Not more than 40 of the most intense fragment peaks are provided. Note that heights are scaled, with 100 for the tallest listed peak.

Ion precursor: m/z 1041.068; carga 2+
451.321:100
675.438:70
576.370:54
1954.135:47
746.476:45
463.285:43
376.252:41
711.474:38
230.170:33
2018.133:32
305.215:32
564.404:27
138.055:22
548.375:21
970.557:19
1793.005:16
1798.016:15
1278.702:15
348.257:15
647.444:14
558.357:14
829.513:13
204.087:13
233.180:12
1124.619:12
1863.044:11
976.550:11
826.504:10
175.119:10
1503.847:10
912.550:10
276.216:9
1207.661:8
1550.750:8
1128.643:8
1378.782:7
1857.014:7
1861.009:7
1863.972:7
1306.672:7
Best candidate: [TMTpro]-ASLVAM[Oxidation]M[Oxidation]AGSDFIK[TMTpro] (0.99)
Mods: a TMTpro tag on the N-terminus, oxidation on M6, oxidation on M7 and a TMTpro tag on K14; Monoisotopic mass: 2080.1194 Da; Bond coverage: 10 of 13; Protein's organism: Mus musculus
Peak labels: {"y1": 451.321, "y2": 564.404, "y3": 711.474, "y4": 826.504, "y6": 970.557, "b1": 376.252, "b2": 463.285, "b3": 576.370, "b4": 675.438, "b5": 746.476, "b3-H2O": 558.357, "b6-CH4SO": 829.513, "b7-CH4SO": 976.550, "b11-CH4SO": 1306.672, "a1": 348.257, "a3": 548.375, "a4": 647.444, "tag ion": 305.215}

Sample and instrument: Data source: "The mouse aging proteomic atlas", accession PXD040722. The sample was prepared from Mus musculus. The sample: strain: C57BL/6J; genotype: wild type; mixed in run: ages 6, 15, 24 and 30 months. The digesting enzyme was trypsin. The instrument was Orbitrap Fusion Lumos.